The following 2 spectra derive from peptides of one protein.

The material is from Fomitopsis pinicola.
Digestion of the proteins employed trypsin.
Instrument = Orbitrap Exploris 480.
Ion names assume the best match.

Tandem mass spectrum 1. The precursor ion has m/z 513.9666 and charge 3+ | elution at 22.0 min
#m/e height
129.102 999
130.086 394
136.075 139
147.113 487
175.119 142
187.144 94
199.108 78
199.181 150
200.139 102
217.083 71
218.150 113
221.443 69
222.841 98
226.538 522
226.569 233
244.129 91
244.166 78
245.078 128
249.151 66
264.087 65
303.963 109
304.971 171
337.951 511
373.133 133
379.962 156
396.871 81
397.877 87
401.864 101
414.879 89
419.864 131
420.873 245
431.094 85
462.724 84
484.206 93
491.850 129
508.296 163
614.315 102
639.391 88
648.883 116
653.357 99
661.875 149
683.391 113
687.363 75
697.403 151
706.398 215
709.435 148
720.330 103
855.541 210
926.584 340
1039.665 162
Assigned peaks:
m/z 147.113: y1
m/z 218.150: y2
m/z 855.541: y8
m/z 926.584: y9
m/z 1039.665: y10
m/z 648.883: y12++
m/z 706.398: y13++
m/z 244.129: b2
m/z 614.315: b5
m/z 661.875: b12++
m/z 697.403: b13++
m/z 129.102: y1-H2O
m/z 130.086: y1-NH3
m/z 200.139: y2-H2O
m/z 484.206: b4-NH3
m/z 653.357: b12-NH3++
m/z 508.296: prec-NH3+++
m/z 373.133: internal DEQ
Interpretation: KDEQLATIRPVAAK (very high)

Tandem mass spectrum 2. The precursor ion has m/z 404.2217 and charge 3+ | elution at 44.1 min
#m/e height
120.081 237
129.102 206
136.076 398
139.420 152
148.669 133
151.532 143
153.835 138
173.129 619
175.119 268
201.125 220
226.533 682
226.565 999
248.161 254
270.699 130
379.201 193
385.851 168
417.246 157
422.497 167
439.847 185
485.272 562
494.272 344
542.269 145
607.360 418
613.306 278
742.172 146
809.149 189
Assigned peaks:
m/z 248.161: y2
m/z 379.201: y3
m/z 542.269: y4
m/z 613.306: y5
m/z 485.272: b5
m/z 129.102: y1-H2O
m/z 136.076: imm. Y
Interpretation: KADGIIAYMTK (very high)

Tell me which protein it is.
protein disulfide-isomerase (FOMPIDRAFT_1022334, S8EKF3, Fomitopsis schrenkii).

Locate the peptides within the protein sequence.
KADGIIAYMTK (115-125), KDEQLATIRPVAAK (264-277).

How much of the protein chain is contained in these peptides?
25/500 residues (5%).